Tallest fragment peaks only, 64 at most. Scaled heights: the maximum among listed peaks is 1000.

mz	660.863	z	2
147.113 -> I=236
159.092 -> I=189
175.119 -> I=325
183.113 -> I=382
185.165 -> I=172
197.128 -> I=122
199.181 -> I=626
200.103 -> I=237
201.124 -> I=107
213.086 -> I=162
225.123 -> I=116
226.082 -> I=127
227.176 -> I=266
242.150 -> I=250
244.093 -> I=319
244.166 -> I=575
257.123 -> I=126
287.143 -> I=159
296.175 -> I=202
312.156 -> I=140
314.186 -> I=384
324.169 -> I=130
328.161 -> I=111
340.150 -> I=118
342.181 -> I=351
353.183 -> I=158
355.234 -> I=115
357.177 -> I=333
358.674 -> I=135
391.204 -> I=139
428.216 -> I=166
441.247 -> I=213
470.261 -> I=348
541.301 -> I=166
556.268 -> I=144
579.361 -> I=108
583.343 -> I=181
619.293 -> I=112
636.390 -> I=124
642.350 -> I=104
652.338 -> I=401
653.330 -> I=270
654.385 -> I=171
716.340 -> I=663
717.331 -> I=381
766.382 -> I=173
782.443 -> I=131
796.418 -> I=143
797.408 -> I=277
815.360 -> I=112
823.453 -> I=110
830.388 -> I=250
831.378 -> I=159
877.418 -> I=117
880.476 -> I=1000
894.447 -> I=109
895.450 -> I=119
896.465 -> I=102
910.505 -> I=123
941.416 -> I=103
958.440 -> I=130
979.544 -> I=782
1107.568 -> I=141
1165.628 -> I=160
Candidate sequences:
- [+42.0106]-LWVGNGQHIVR [0.75]
- something unlisted [0.25]
Precursor neutral mass: 1319.711 Da
Marked peaks:
| m/z | ion |
|---|---|
| 175.119 | y1 |
| 823.453 | y7 |
| 880.476 | y8 |
| 979.544 | y9 |
| 1165.628 | y10 |
| 342.181 | b2 |
| 441.247 | b3 |
| 324.169 | b2-H2O |
| 314.186 | a2 |
| 328.161 | int. VGNG |
| 159.092 | imm. W |

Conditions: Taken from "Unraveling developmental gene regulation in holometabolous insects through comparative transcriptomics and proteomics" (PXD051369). The sample was prepared from Bombyx mori. Conditions of this sample: material: whole animal; time: egg, freshly laid (white); stage: egg. The digestion used trypsin. Tandem mass spectra were obtained on Orbitrap Exploris 480 by means of HCD fragmentation.